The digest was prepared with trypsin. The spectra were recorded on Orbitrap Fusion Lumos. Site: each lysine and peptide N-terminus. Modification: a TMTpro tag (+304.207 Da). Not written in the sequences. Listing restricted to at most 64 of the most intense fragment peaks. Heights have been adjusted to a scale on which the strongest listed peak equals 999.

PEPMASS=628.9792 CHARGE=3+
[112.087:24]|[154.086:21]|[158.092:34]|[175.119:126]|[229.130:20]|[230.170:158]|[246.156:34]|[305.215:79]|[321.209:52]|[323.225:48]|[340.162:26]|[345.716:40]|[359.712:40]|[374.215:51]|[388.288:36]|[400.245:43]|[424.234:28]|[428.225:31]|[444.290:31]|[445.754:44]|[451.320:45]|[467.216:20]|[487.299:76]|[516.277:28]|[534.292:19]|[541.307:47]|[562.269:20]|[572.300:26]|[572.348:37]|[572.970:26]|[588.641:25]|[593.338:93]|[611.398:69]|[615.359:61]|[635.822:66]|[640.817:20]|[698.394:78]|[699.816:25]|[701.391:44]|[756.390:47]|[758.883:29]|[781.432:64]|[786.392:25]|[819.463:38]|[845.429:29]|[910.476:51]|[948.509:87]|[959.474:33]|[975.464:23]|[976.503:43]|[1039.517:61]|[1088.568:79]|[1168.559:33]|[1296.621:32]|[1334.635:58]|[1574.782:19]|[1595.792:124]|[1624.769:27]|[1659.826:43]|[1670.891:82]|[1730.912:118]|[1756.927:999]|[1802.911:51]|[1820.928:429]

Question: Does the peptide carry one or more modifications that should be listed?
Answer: Yes, the following: oxidation on M6 and oxidation on M7.

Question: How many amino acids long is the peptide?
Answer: Peptide length = 12 residues.

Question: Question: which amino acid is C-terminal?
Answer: The residue is arginine (R).

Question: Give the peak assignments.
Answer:
112.087 R-NH3 immonium
158.092 y1-NH3
175.119 y1
229.130 y2-NH3
246.156 y2
305.215 tag ion
359.712 b3²⁺
374.215 y3
424.234 b4²⁺
487.299 y4
562.269 b6²⁺
572.348 b2-NH3
615.359 y5
698.394 y6-CH4SO
699.816 b8²⁺
701.391 b3-NH3
845.429 y7-CH4SO
948.509 a5
959.474 b5-NH3
976.503 b5
1334.635 b8-CH4SO

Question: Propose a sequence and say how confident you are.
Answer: RQEEEM[Oxidation]M[Oxidation]QLQAR - very strong, 99%

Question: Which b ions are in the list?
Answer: b3, b4, b5, b6 and b8.

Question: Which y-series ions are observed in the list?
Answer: y1, y2, y3, y4 and y5.